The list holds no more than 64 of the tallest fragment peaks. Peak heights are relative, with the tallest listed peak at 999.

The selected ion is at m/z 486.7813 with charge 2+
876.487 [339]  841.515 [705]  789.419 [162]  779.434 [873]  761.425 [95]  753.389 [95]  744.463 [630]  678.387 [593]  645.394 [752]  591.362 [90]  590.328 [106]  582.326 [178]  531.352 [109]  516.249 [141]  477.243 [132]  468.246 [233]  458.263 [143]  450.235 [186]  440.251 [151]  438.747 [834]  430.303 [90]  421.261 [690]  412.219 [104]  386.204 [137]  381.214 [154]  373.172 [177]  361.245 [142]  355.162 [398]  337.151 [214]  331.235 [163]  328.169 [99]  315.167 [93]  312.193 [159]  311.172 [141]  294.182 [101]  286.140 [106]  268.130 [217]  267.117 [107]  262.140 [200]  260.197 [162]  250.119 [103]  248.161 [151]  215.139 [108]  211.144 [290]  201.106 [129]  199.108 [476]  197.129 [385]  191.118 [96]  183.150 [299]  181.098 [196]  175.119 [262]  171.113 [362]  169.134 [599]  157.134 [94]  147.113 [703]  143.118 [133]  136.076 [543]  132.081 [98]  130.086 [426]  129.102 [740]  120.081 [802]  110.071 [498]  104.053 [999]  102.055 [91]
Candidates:
* MPVNTVALK - near certain
PTMs: none
Monoisotopic mass: 971.5474 Da
Intensity explained: 38%
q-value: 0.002
Source protein: Mitochondrial antiviral-signaling protein (MAVS, Q7Z434)
Ions assigned: 104.053 immonium M, 129.102 y1-H2O, 130.086 y1-NH3, 147.113 y1, 201.106 a2, 260.197 y2, 311.172 internal PVN, 315.167 internal VNT, 328.169 b3, 331.235 y3, 386.204 internal NTVA, 412.219 internal PVNT, 421.261 y8++, 430.303 y4, 531.352 y5, 582.326 internal PVNTVA, 645.394 y6, 744.463 y7, 841.515 y8

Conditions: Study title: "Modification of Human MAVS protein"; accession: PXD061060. The sample was sourced from Homo sapiens. Sample conditions: strain: HEK293; material: immunoprecipitated MAVS protein gel band; genotype: MAVS overexpression (plasmid transfection); time: 24 h after transfection; extract: MAVS immunoprecipitation, in-gel trypsin digest. Cleavage enzyme: trypsin. Spectra were acquired by HCD fragmentation; the instrument was Orbitrap Exploris 480.